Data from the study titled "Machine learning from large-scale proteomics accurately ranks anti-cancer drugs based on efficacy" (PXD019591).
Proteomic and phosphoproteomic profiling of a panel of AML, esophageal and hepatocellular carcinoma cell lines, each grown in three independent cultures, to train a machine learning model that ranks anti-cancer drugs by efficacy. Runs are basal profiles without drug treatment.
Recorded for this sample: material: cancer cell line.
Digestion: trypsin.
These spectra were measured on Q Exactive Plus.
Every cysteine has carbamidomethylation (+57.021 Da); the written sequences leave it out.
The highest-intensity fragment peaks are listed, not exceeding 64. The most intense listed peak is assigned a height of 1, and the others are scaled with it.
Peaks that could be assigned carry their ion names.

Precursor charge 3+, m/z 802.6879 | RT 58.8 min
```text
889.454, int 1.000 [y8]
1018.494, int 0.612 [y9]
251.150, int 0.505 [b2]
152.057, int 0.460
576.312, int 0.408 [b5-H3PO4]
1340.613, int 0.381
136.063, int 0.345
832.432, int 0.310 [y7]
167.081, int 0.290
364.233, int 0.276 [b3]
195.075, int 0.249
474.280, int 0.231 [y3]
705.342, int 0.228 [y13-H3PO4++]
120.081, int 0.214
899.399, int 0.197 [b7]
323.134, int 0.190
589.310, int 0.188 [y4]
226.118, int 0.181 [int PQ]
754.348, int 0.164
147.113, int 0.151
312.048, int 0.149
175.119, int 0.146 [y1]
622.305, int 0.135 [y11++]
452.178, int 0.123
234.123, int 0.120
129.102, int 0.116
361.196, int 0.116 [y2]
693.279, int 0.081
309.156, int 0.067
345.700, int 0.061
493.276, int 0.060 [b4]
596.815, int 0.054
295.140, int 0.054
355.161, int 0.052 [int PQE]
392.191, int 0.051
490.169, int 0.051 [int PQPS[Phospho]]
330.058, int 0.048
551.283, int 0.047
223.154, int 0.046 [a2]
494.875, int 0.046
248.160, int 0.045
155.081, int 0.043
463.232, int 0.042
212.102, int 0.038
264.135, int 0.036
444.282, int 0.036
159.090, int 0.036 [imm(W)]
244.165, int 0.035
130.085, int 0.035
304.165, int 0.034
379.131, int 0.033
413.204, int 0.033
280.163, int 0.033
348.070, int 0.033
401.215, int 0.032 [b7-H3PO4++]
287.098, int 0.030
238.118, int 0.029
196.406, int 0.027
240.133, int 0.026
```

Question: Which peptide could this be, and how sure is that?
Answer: LHLET[Phospho]PQPS[Phospho]PQEGGSVDIWR
Match confidence: very strong, 99%

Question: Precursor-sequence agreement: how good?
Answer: Error in ppm: -1.5 (calculated m/z 802.6891).

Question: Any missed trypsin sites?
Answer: Zero.

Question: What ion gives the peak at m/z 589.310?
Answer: The annotation at m/z 589.310 is y4, which stands for the last 4 residues (DIWR), charge 1+.